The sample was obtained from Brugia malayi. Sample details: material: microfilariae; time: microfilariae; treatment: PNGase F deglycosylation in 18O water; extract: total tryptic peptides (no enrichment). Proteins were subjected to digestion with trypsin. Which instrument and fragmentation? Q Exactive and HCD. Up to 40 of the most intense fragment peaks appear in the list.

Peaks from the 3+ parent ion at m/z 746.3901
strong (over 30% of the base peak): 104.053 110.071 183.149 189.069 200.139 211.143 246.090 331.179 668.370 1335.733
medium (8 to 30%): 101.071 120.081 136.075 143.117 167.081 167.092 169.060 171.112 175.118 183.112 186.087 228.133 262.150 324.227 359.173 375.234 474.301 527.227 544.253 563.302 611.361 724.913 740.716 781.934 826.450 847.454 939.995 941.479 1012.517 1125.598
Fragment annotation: 101.07 is immonium Q; 104.05 is immonium M; 110.07 is immonium H; 143.12 is GL-CO internal; 171.11 is GL internal; 175.12 is y1; 183.15 is IP-CO internal; 186.09 is GQ internal; 189.07 is b2; 200.14 is NI-CO internal; 211.14 is IP internal; 228.13 is NI internal; 246.09 is b3; 262.15 is y2; 324.23 is IPI internal; 331.18 is a4; 359.17 is b4; 375.23 is y3; 474.30 is y4; 527.23 is b6-NH3; 544.25 is b6; 563.30 is y10^2+; 611.36 is y5; 668.37 is y12^2+; 724.91 is y13^2+; 740.72 is precursor-NH3^3+; 781.93 is y14^2+; 826.45 is y7; 847.45 is y15^2+; 940.00 is y17^2+; 941.48 is y8; 1012.52 is y9; 1125.60 is y10; 1335.73 is y12
Potential peptides:
* MGGLGQMNIPILADTNHVISR: 99%
Formula: C95H161N29O29S2
Theoretical neutral mass: 2236.1456 Da
Explained intensity: 91%
Bond coverage: 16 of 20
Precursor neutral mass: 2236.148 Da
Residues the ladder does not order: M1-G2, G5-Q6, P10-I11, T15-N16